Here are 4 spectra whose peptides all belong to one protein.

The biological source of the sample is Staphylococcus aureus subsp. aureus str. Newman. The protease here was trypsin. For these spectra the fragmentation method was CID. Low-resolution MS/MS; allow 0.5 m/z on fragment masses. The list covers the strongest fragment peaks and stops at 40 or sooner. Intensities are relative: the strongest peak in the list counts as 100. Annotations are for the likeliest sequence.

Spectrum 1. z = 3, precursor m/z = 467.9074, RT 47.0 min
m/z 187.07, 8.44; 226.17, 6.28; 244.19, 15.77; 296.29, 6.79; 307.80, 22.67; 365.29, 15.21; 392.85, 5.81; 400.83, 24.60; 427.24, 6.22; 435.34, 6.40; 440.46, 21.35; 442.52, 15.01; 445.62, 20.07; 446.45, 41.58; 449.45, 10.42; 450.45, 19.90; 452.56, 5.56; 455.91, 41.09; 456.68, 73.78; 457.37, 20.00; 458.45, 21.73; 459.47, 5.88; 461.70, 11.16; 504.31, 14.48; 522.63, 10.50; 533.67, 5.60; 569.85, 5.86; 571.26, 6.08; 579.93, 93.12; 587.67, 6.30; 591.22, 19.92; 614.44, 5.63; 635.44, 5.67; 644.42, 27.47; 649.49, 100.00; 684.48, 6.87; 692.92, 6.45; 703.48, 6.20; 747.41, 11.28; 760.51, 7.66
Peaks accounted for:
226.17: b2-H2O
244.19: b2
307.80: y5++
365.29: y6++
400.83: y7++
457.37: y8++
522.63: y9++
579.93: y10++
614.44: y5
635.44: y11-H2O++
644.42: y11++
Peptide: NENMLADPEKLK [confident]

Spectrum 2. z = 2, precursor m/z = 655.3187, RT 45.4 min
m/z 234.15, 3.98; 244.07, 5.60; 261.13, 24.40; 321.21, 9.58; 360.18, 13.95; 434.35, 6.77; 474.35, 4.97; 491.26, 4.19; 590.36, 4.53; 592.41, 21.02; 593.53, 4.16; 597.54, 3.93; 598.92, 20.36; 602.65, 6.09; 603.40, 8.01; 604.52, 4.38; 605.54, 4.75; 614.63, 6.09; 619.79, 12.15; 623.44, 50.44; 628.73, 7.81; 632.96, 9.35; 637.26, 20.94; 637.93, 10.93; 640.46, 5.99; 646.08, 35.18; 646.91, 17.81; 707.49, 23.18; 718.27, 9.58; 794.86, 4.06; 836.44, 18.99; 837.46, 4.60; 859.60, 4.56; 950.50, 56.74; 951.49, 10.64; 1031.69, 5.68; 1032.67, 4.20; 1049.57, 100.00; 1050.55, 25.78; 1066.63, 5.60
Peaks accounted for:
234.15: y2
261.13: b2
321.21: y3
360.18: b3
434.35: y4
474.35: b4
592.41: y6
593.53: y6 isotope
598.92: y11++
603.40: b5
646.08: parent-H2O++
707.49: y7
718.27: b6
836.44: y8
837.46: y8 isotope
950.50: y9
951.49: y9 isotope
1031.69: y10-H2O
1032.67: y10-H2O isotope
1049.57: y10
1050.55: y10 isotope
Peptide: LM[Oxidation]VNEDGTLSSK [confident]

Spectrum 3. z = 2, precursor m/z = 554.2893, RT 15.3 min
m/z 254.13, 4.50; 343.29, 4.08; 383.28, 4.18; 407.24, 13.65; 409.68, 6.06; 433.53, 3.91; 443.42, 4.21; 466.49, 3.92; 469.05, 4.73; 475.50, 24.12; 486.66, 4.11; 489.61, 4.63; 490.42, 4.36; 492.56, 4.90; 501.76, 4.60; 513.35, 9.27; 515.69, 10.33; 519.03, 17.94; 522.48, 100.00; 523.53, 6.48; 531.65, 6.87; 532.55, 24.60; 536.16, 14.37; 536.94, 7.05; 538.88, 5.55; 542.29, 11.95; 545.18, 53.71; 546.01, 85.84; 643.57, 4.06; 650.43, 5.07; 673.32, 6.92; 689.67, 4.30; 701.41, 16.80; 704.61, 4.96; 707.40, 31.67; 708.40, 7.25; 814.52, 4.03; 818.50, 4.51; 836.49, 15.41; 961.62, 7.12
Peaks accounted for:
254.13: b3-H2O
383.28: b4-H2O
407.24: y3
475.50: y8++
519.03: y9++
522.48: y4
523.53: y4 isotope
545.18: parent-H2O++
650.43: y5
701.41: b7
707.40: y6
708.40: y6 isotope
814.52: b8
818.50: y7-H2O
836.49: y7
961.62: b9
Peptide: ASIEGKDIM[Oxidation]K [confident]

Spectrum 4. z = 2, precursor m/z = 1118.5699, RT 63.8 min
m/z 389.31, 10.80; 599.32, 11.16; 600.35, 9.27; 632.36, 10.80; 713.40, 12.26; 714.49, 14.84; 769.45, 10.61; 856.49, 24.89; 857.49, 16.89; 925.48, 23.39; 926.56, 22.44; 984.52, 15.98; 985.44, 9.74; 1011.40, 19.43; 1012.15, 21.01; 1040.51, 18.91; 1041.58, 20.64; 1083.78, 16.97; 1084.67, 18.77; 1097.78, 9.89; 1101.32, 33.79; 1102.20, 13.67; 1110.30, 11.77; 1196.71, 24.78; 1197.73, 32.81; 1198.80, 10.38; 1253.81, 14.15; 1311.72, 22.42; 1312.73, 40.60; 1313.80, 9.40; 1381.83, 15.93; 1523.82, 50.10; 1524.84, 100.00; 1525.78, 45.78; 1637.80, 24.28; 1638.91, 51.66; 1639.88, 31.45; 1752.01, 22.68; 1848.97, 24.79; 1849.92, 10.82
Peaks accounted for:
389.31: y3
599.32: b6
632.36: y6
713.40: b7
769.45: y7
856.49: y8
857.49: y8 isotope
925.48: b9
984.52: y9
985.44: y9 isotope
1011.40: y19++
1040.51: b10
1083.78: y10
1196.71: y11
1311.72: y12
1523.82: y14
1637.80: y15
Peptide: SKGNVINPDDIVQSHGADTLR [confident]

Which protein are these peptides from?
Leucine--tRNA ligase (leuS, A6QHU1).

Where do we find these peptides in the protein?
NENMLADPEKLK (509-520), SKGNVINPDDIVQSHGADTLR (581-601), LMVNEDGTLSSK (634-645), ASIEGKDIMK (782-791).

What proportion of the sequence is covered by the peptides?
They account for 55 of the protein's 805 residues (7%).